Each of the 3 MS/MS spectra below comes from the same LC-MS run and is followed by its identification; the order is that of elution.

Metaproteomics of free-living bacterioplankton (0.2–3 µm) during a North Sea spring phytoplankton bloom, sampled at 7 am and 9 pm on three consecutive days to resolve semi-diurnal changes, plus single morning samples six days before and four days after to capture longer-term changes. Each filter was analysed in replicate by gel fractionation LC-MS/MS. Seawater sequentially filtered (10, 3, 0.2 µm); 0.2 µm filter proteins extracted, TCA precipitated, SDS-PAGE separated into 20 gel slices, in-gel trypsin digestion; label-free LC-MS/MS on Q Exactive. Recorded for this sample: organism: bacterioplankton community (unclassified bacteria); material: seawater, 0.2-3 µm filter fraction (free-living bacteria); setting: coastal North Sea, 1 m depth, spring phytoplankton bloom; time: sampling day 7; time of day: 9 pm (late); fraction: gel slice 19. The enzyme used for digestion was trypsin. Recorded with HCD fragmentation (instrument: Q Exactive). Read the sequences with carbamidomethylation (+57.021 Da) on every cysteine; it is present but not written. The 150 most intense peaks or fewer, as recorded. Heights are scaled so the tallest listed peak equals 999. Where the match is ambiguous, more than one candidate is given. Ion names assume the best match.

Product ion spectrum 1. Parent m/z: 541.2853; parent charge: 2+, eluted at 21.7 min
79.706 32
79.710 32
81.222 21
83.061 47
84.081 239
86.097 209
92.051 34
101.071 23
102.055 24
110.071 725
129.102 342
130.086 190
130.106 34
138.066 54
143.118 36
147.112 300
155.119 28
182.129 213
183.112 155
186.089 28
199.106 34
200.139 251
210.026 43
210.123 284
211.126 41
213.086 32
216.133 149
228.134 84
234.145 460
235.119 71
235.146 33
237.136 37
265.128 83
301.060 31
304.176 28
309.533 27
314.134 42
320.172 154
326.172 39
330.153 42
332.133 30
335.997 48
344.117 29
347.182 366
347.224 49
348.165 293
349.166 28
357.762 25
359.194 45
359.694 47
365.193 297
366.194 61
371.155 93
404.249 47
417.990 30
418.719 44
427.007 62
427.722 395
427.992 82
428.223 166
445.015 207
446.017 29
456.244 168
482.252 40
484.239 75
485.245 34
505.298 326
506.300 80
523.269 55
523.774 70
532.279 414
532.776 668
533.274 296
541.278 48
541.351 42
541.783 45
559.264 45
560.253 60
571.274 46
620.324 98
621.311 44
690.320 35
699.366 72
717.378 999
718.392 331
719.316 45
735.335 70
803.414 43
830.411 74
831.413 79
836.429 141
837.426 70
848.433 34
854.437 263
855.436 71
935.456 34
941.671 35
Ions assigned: 84.081: K-17 immonium, 86.097: L/I immonium, 101.071: a1, 110.071: H immonium, 129.102: y1-18, 130.086: y1-17, 130.106: y1-18+i, 147.112: y1, 200.139: a2, 210.123: b2-18, 211.126: b2-18+i, 213.086: internal-PD, 216.133: y2-18, 228.134: b2, 234.145: y2, 235.119: internal-HP, 235.146: y2+i, 237.136: internal-VH, 314.134: internal-PDT, 347.182: b3-18, 348.165: b3-17, 349.166: b3-17+i, 359.194: y7^2, 365.193: b3, 366.194: b3+i, 371.155: internal-PDTG, 404.249: y4, 418.719: y8-18^2, 427.722: y8^2, 428.223: y8^2+i, 484.239: internal-PDTGI, 485.245: internal-PDTGI+i, 505.298: y5, 506.300: y5+i, 532.279: prec-18^2, 532.776: prec-17^2, 533.274: prec-17^2+i, 559.264: b5-18, 571.274: internal-PDTGIS, 620.324: y6, 699.366: y7-18, 717.378: y7, 735.335: b7, 830.411: b8-18, 831.413: b8-18+i, 836.429: y8-18, 837.426: y8-18+i, 848.433: b8, 854.437: y8, 855.436: y8+i, 935.456: b9
What it could be:
1. QVHPDTGISK - high

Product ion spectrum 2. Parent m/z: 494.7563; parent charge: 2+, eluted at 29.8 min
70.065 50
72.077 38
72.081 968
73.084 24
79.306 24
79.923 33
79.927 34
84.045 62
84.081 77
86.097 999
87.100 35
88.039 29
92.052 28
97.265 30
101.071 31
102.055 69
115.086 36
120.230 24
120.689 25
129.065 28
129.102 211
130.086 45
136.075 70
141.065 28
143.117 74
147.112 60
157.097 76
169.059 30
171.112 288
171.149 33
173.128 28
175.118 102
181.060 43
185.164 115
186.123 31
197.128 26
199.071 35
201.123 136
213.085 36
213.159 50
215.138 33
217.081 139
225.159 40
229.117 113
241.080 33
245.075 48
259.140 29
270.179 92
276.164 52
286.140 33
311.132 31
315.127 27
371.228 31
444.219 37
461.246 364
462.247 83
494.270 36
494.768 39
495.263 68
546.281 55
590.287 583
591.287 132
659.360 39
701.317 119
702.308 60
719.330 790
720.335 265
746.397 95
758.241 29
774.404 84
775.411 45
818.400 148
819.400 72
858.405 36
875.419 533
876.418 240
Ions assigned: 72.081: V immonium, 73.084: V immonium+i, 84.045: E-18 immonium, 86.097: L/I immonium, 87.100: L/I immonium+i, 101.071: Q immonium, 102.055: E immonium, 129.102: internal-GV-28, 143.117: a2, 157.097: internal-GV, 171.112: b2, 175.118: y1, 201.123: internal-VE-28, 229.117: internal-VE, 259.140: y2-17, 270.179: b3, 276.164: y2, 286.140: internal-GVE, 315.127: internal-EGQ, 444.219: y4-17, 461.246: y4, 462.247: y4+i, 590.287: y5, 591.287: y5+i, 701.317: y6-18, 702.308: y6-17, 719.330: y6, 720.335: y6+i, 818.400: y7, 819.400: y7+i, 875.419: y8, 876.418: y8+i
What it could be:
1. LGVEEGQTR - high

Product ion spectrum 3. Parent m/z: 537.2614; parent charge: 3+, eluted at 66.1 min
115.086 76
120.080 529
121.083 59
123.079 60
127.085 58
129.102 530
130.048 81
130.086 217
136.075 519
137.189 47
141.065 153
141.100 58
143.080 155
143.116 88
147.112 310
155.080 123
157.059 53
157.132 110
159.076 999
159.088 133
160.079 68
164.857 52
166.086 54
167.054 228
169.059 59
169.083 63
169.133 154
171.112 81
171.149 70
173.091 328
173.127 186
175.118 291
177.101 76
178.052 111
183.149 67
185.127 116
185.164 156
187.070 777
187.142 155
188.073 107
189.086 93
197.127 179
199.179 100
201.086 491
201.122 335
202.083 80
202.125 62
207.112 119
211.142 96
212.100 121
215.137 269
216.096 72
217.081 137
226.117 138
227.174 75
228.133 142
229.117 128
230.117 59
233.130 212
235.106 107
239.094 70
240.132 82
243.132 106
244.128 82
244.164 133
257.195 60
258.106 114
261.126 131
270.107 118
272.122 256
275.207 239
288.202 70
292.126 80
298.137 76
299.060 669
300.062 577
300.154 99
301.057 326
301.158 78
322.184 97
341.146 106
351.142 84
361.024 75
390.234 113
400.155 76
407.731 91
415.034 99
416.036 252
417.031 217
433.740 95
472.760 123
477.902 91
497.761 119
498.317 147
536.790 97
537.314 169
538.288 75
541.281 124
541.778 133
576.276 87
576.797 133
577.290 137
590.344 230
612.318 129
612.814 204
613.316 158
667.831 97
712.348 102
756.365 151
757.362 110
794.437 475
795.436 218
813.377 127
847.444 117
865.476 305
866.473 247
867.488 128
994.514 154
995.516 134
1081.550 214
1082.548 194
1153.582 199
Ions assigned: 120.080: F immonium, 121.083: F immonium+i, 129.102: y1-18, 130.086: y1-17, 147.112: y1, 159.076: a2, 160.079: a2+i, 169.059: b2-18, 187.070: b2, 188.073: b2+i, 226.117: internal-AAT-18, 244.128: internal-AAT, 257.195: y2-18, 258.106: b3, 272.122: internal-AAE, 275.207: y2, 292.126: internal-GFS, 390.234: y3, 541.281: y10^2, 541.778: y10^2+i, 576.797: y11^2, 612.318: y12^2, 667.831: y13-18^2, 712.348: y14^2, 1081.550: y10, 1082.548: y10+i
What it could be:
1. DAAEAATEAGFSVDKK - high